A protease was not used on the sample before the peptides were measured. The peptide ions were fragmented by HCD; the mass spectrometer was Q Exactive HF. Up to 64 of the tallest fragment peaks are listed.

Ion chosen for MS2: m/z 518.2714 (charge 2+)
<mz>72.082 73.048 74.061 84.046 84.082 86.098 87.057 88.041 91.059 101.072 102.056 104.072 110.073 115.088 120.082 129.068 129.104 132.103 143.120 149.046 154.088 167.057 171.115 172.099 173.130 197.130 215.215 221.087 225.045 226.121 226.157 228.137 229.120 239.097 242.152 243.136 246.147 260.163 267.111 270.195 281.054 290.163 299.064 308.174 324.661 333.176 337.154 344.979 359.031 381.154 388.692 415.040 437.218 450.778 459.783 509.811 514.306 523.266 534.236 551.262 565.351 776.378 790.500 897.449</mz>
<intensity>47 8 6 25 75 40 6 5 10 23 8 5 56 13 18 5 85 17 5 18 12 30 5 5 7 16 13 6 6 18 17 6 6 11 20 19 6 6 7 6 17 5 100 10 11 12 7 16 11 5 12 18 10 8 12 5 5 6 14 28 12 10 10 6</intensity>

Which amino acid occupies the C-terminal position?
Residue: leucine or isoleucine (L/I).

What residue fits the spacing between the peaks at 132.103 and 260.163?
Delta = 128.060; match: glutamine (Q) (residue mass 128.059).

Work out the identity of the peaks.
immonium E-H2O 84.046, immonium L/I 86.098, immonium N 87.057, immonium Q 101.072, immonium E 102.056, immonium H 110.073, y1 132.103, a2 143.120, b2 171.115, y2-H2O 242.152, y2-NH3 243.136, y2 260.163, b3-H2O 290.163, b3 308.174, b6^2+ 324.661, int HEN 381.154, b7^2+ 388.692, b4 437.218, a5 523.266, b5-NH3 534.236, b5 551.262, b7 776.378

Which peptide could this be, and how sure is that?
GIHENPQQL
Assignment confidence: 99%
Close rivals: none

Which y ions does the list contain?
y1 and y2.

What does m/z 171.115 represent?
It is b2 at m/z 171.115: the first 2 residues (GI), charge 1+.